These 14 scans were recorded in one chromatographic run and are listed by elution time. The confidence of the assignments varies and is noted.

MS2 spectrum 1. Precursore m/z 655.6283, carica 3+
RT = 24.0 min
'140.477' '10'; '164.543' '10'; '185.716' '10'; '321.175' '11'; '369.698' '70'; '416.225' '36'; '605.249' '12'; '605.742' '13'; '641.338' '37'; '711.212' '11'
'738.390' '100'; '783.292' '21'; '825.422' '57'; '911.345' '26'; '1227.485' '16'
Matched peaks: 416.225 = y4+, 641.338 = y6+ +PQ, 321.175 = y6++, 738.390 = y7+ +P, 369.698 = y7++, 825.422 = y8+ +S, 783.292 = b7+, 911.345 = b8+ +Q, 1227.485 = b11+ +TQS, 605.249 = b11-H2O++, 605.742 = b11-NH3++
First choice: AQHN[Deamidated]DSEQTQSPPQPGSR
Match confidence: very likely
Lower-ranked matches: AQ[Deamidated]HNDSEQTQSPPQPGSR - long shot
Localization is not certain.

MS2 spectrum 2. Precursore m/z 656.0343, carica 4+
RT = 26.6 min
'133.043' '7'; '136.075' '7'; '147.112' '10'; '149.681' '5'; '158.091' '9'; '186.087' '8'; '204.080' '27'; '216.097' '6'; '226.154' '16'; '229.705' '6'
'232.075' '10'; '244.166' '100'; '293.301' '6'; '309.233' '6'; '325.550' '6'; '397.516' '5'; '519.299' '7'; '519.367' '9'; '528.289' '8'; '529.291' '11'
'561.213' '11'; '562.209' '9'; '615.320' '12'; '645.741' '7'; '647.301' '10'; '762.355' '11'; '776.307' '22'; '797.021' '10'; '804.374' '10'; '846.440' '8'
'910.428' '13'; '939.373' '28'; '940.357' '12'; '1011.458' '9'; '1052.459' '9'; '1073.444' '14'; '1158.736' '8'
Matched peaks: 147.112 = y1+ +K, 244.166 = y2+ +P, 804.374 = y8+, 797.021 = y22+++, 232.075 = b2+ +C[Carbamidomethyl]A, 562.209 = b10++, 226.154 = y2-H2O+, 133.043 = a1+, 204.080 = a2+, 158.091 = internal AN-CO, 186.087 = internal AN, 216.097 = internal SQ, 136.075 = imm Y
First choice: C[Carbamidomethyl]ANSC[Carbamidomethyl]EKGDTTTLYSQGGHGHDPK at M+1
Match confidence: toss-up
Lower-ranked matches: C[Carbamidomethyl]AN[Deamidated]SC[Carbamidomethyl]EKGDTTTLYSQGGHGHDPK - long shot
Either deamidation, or the instrument picked a heavier isotope.

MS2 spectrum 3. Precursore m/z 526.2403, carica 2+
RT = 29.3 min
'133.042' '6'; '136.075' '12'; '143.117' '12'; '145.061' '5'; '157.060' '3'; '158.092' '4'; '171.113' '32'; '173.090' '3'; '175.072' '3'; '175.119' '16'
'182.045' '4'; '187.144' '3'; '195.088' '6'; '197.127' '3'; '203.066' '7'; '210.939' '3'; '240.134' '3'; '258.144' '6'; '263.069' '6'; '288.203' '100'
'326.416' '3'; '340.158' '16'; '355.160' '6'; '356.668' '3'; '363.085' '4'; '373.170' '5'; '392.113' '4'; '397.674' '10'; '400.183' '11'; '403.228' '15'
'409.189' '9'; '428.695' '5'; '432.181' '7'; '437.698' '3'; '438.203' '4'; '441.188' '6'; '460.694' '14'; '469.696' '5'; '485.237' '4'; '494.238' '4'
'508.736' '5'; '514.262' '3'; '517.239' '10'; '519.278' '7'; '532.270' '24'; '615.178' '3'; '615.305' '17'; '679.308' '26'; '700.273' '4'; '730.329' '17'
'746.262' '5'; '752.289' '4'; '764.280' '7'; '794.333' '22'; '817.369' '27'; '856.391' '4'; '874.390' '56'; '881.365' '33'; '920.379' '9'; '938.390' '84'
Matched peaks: 175.119 = y1+ +R, 288.203 = y2+ +L, 403.228 = y3+ +D, 532.270 = y4+ +E, 881.365 = y7+ +ADM[Dioxidation], 441.188 = y7++, 938.390 = y8+ +G, 469.696 = y8++, 171.113 = b2+ +LG, 764.280 = b7+, 158.092 = y1-NH3+, 514.262 = y4-H2O+, 432.181 = y7-H2O++, 920.379 = y8-H2O+, 460.694 = y8-H2O++, 746.262 = b7-H2O+, 143.117 = a2+, 517.239 = parent-H2O++
First choice: LGADM[Dioxidation]EDLR
Match confidence: very likely

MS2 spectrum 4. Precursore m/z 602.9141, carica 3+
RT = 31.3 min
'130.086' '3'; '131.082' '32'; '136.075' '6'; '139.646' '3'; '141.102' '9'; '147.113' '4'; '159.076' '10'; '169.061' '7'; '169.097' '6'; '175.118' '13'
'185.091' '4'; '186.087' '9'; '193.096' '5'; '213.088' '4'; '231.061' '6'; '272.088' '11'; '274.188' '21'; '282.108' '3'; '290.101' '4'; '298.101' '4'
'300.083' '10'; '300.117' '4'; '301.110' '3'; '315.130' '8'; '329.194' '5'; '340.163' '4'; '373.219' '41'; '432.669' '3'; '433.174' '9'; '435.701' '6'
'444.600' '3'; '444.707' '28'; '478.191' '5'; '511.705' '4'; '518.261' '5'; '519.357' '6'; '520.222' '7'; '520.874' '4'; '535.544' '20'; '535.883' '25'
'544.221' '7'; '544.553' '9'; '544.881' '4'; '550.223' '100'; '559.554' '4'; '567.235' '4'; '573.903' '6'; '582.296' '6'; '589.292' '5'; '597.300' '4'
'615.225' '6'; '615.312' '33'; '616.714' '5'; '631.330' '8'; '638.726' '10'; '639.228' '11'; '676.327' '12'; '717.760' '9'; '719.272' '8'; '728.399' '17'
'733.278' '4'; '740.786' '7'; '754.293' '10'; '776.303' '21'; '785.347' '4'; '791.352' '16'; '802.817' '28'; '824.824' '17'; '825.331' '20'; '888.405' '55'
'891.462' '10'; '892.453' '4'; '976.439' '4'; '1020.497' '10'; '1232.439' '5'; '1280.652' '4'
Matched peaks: 175.118 = y1+ +R, 373.219 = y3+ +PT, 785.347 = y6+ +HC[Carbamidomethyl]D, 740.786 = y12++, 776.303 = y13++ +A, 824.824 = y14++ +P, 550.223 = y14+++, 573.903 = y15+++ +A, 159.076 = b2+ +SA, 717.760 = b13++, 131.082 = a2+, 825.331 = y14++ isotope
First choice: SAPAATVC[Carbamidomethyl]PEHC[Carbamidomethyl]DPTR, carrying a calcium ion in place of two protons (+37.947 Da) at an undetermined site
Match confidence: toss-up

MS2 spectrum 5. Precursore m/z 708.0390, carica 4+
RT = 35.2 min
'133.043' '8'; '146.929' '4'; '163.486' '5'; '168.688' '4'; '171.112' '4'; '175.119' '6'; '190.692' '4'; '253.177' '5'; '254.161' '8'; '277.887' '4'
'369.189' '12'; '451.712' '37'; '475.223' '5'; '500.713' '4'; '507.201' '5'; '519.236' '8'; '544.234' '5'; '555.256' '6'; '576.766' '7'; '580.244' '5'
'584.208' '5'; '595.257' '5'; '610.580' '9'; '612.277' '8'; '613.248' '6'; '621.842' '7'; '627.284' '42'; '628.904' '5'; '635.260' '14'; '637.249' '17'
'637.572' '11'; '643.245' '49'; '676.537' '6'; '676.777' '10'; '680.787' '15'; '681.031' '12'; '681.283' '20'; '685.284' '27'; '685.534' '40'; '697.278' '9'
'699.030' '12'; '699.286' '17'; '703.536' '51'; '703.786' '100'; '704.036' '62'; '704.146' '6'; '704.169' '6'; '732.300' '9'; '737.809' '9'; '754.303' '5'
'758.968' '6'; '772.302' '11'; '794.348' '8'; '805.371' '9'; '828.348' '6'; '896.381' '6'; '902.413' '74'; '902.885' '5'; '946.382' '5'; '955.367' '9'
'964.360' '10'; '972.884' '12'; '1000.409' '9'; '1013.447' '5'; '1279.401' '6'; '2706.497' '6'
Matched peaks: 175.119 = y1+ +R, 475.223 = y4+ +ENG, 635.260 = y5+ +C[Carbamidomethyl], 805.371 = y7+ +GI, 902.413 = y8+ +P, 451.712 = y8++, 610.580 = y15+++, 972.884 = y16++ +D, 758.968 = y19+++ +GC[Carbamidomethyl]I, 254.161 = b2+ +RP, 369.189 = b3+ +D, 555.256 = b5+ +GE, 612.277 = b6+ +G, 772.302 = b7+ +C[Carbamidomethyl], 1000.409 = b9+ +ID, 500.713 = b9++, 584.208 = b10++ +E[Cation:Ca], 964.360 = b16++, 643.245 = b16+++, 732.300 = b19+++ +PGI, 595.257 = b6-NH3+, 754.303 = b7-H2O+, 955.367 = b16-H2O++, 703.536 = parent-H2O++++, 703.786 = parent-NH3++++, 171.112 = internal GI, 133.043 = imm C(cam), 704.036 = parent-NH3++++ isotope
First choice: RPDGEGC[Carbamidomethyl]IDENEC[Carbamidomethyl]QTKPGIC[Carbamidomethyl]ENGR, carrying a calcium ion in place of two protons (+37.947 Da) at an undetermined site
Match confidence: very likely

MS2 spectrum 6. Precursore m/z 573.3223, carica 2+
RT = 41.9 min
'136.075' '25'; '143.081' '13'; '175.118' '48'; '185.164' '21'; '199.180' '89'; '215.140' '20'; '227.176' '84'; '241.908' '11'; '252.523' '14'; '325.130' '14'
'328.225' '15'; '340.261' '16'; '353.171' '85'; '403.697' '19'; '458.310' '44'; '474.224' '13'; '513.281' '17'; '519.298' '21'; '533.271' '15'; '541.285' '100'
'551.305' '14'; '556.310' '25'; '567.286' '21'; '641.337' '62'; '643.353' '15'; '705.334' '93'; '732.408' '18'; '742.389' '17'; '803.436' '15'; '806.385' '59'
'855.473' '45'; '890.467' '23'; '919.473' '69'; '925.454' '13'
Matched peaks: 175.118 = y1+ +R, 705.334 = y7+, 353.171 = y7++, 806.385 = y8+ +T, 403.697 = y8++, 919.473 = y9+ +L, 227.176 = b2+ +IL, 340.261 = b3+ +L, 641.337 = y7-CH4SO+, 742.389 = y8-CH4SO+, 855.473 = y9-CH4SO+, 199.180 = a2+, 143.081 = internal AA, 215.140 = internal LT, 328.225 = internal LLT
First choice: ILLTPM[Oxidation]AAGSR
Match confidence: long shot

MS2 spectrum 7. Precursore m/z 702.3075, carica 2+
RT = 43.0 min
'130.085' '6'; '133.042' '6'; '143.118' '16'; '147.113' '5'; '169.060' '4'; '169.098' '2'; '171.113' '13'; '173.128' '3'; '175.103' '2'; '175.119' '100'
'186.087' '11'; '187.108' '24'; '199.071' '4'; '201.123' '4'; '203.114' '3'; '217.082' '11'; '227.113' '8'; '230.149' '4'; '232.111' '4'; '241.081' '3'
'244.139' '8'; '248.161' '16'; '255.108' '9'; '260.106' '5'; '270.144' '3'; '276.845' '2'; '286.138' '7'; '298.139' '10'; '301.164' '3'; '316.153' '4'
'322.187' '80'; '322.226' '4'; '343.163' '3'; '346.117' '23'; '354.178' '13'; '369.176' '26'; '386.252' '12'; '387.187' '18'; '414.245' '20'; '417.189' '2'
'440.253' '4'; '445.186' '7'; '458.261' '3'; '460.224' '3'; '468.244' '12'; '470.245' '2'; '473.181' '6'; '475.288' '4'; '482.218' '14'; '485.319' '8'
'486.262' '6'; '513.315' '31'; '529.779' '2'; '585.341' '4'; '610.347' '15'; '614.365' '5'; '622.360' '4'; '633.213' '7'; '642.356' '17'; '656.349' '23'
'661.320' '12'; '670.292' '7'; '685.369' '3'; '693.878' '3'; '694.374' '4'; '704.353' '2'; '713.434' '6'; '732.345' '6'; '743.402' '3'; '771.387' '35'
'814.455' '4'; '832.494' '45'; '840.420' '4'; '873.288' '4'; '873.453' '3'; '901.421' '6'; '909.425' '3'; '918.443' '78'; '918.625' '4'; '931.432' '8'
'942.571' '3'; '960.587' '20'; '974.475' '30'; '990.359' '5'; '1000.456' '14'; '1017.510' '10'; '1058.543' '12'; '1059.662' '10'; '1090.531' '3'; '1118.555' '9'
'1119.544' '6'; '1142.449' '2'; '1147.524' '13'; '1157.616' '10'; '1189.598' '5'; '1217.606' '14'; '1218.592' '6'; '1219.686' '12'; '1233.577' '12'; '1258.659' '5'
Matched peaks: 175.119 = y1+ +R, 322.187 = y2+ +F, 473.181 = y3+ +C[Trioxidation], 633.213 = y4+ +C[Carbamidomethyl], 990.359 = y7+ +VEE, 244.139 = b2+ +SR, 301.164 = b3+ +G, 414.245 = b4+ +I, 513.315 = b5+ +V, 642.356 = b6+ +E, 931.432 = b8+ +EC[Carbamidomethyl], 873.288 = y6-H2O+, 1142.449 = y9-H2O+, 227.113 = b2-NH3+, 386.252 = a4+, 485.319 = a5+, 614.365 = a6+, 133.042 = imm C(cam)
First choice: SRGIVEEC[Carbamidomethyl]C[Trioxidation]FR
Match confidence: very likely

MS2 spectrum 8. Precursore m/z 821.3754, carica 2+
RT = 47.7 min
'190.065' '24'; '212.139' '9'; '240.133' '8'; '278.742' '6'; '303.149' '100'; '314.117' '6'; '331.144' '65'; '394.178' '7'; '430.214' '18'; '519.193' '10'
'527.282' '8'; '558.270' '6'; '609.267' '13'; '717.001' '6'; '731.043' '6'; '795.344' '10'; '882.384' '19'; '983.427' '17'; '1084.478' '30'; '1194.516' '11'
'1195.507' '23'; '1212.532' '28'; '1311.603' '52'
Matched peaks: 394.178 = y3+ +C[Carbamidomethyl]SK, 609.267 = y5+ +SQ, 795.344 = y6+ +W, 882.384 = y7+ +S, 983.427 = y8+ +T, 1084.478 = y9+ +T, 1212.532 = y10+ +Q, 1311.603 = y11+ +V, 331.144 = b2+ +[Carbamidomethyl]-C[Carbamidomethyl]I, 430.214 = b3+ +V, 558.270 = b4+ +Q, 1194.516 = y10-H2O+, 1195.507 = y10-NH3+, 190.065 = a1+, 303.149 = a2+
First choice: [Carbamidomethyl]-C[Carbamidomethyl]IVQTTSWSQC[Carbamidomethyl]SK
Match confidence: likely

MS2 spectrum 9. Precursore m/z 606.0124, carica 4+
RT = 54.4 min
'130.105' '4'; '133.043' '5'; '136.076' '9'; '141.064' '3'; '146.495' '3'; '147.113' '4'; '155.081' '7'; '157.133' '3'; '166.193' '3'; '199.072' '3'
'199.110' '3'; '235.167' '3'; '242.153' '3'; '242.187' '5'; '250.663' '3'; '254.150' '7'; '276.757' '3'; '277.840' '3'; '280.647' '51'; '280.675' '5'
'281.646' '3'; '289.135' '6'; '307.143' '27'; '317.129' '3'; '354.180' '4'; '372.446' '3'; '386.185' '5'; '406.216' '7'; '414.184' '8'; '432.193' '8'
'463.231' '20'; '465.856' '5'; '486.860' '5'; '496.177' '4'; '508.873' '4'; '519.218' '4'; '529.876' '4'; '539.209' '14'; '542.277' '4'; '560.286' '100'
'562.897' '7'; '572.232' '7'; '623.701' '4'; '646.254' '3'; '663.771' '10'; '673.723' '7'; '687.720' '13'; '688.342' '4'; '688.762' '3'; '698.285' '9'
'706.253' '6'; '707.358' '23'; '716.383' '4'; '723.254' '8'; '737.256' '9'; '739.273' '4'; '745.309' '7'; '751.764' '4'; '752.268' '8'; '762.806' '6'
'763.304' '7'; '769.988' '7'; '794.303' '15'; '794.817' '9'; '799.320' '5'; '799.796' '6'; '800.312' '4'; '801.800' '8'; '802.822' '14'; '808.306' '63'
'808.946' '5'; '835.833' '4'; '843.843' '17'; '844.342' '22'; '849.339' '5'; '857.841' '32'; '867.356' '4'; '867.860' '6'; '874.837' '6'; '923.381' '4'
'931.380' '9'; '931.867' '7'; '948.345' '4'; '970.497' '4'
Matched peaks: 147.113 = y1+ +K, 307.143 = y2+ +C[Carbamidomethyl], 406.216 = y3+ +V, 463.231 = y4+ +G, 560.286 = y5+ +P, 280.647 = y5++, 707.358 = y6+ +F, 354.180 = y6++, 688.762 = y11++, 745.309 = y12++ +I, 802.822 = y13++ +D, 769.988 = y19+++, 242.187 = b2+ +IK, 688.342 = b6+, 663.771 = b11++, 808.306 = b13++ +C[Carbamidomethyl]E, 857.841 = b14++ +V, 931.380 = b15++ +F, 289.135 = y2-H2O+, 794.303 = y13-NH3++, 799.796 = b13-NH3++, 155.081 = internal PG, 254.150 = internal PGV, 317.129 = internal GVC[Carbamidomethyl], 414.184 = internal PGVC[Carbamidomethyl], 133.043 = imm C(cam)
First choice: IKGTQC[Carbamidomethyl]EDINEC[Carbamidomethyl]EVFPGVC[Carbamidomethyl]K, carrying a calcium ion in place of two protons (+37.947 Da) at an undetermined site
Match confidence: very likely

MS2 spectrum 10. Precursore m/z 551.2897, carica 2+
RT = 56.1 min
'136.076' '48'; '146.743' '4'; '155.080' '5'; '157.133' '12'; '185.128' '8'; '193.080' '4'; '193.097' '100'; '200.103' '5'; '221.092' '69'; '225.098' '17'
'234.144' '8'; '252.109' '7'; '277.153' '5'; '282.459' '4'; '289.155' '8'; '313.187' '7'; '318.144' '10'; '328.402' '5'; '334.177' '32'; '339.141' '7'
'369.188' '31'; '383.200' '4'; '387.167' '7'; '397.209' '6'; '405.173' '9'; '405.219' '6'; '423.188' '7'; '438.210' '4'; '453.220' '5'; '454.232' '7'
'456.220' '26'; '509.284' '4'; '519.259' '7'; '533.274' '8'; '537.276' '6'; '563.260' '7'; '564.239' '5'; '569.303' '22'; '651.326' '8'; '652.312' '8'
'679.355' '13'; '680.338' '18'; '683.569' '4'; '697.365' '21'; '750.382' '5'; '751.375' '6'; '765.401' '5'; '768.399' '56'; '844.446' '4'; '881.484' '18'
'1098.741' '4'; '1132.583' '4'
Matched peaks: 369.188 = y3+ +HNV, 456.220 = y4+ +S, 569.303 = y5+ +L, 697.365 = y6+ +Q, 768.399 = y7+ +A, 881.484 = y8+ +L, 221.092 = b2+ +GY, 334.177 = b3+ +L, 405.219 = b4+ +A, 533.274 = b5+ +Q, 438.210 = y4-H2O+, 679.355 = y6-H2O+, 680.338 = y6-NH3+, 750.382 = y7-H2O+, 751.375 = y7-NH3+, 193.097 = a2+, 157.133 = internal LA-CO, 185.128 = internal LA, 200.103 = internal AQ, 225.098 = internal SH, 252.109 = internal HN, 277.153 = internal YL, 313.187 = internal LAQ, 339.141 = internal SHN, 136.076 = imm Y
First choice: GYLAQLSHNV
Match confidence: near certain

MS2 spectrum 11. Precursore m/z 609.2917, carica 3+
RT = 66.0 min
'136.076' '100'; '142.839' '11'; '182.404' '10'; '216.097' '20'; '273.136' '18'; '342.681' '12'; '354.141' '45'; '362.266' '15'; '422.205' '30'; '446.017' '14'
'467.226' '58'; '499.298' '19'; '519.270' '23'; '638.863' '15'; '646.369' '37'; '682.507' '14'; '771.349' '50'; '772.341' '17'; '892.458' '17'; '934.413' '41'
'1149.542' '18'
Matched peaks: 422.205 = y3+ +W[Dioxidation]GK, 771.349 = y5+ +YW, 934.413 = y6+ +Y, 354.141 = b3+ +TDH, 467.226 = b4+ +I, 892.458 = b8+, 216.097 = internal SQ, 136.076 = imm Y
First choice: TDHIPISQYYWW[Dioxidation]GK
Match confidence: toss-up

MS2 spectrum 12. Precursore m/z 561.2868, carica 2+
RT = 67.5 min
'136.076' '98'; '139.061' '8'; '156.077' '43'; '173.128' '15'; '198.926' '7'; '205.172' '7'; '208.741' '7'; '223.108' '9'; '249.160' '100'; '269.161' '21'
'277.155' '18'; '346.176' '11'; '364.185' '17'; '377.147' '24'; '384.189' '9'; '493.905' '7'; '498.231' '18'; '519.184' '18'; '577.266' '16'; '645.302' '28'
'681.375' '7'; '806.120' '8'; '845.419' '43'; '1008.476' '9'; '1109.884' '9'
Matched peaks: 156.077 = y1+ +H, 269.161 = y2+ +I, 384.189 = y3+ +D, 498.231 = y4+ +N, 645.302 = y5+ +F, 845.419 = y7+ +SL, 1008.476 = y8+ +Y, 277.155 = b2+ +LY, 364.185 = b3+ +S, 346.176 = b3-H2O+, 249.160 = a2+, 377.147 = internal FND, 136.076 = imm Y
First choice: LYSLFNDIH
Match confidence: near certain

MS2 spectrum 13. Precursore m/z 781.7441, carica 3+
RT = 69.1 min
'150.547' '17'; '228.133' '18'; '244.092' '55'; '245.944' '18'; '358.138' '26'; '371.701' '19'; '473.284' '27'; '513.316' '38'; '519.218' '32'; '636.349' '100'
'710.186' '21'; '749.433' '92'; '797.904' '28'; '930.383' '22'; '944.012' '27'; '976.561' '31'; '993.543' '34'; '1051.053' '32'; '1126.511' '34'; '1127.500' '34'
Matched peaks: 473.284 = y4+, 636.349 = y5+ +Y, 749.433 = y6+ +L, 976.561 = y8+ +NL, 944.012 = y16++, 993.543 = y17++ +V, 244.092 = b2+ +DQ, 358.138 = b3+ +N, 1126.511 = b10+, 797.904 = b14++, 228.133 = internal VQ
First choice: DQNVDSRDPVQLNLLYVQAR
Match confidence: very likely

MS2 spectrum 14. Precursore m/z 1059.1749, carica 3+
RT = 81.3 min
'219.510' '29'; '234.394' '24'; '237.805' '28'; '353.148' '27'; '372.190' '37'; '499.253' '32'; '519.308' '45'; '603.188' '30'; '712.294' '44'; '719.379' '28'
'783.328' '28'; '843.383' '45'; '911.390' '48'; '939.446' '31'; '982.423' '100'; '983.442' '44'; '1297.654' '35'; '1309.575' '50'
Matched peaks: 712.294 = y6+, 783.328 = y7+ +A, 911.390 = y8+ +Q, 982.423 = y9+ +A, 1309.575 = y12+ +NNV, 939.446 = y18++, 499.253 = b6+, 1297.654 = b13+
First choice: ASGSPVPEVSWSLPDGTVVNNVAQADDSGYR at M+1
Match confidence: toss-up

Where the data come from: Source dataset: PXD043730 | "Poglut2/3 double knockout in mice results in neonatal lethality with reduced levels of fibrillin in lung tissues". Organism(s): Mus musculus. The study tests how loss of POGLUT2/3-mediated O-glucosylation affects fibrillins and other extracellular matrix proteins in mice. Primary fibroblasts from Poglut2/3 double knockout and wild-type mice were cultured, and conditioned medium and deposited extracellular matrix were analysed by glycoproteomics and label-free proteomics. The proteins had been digested by trypsin. Instrument used: Q Exactive. Fragmentation used: HCD.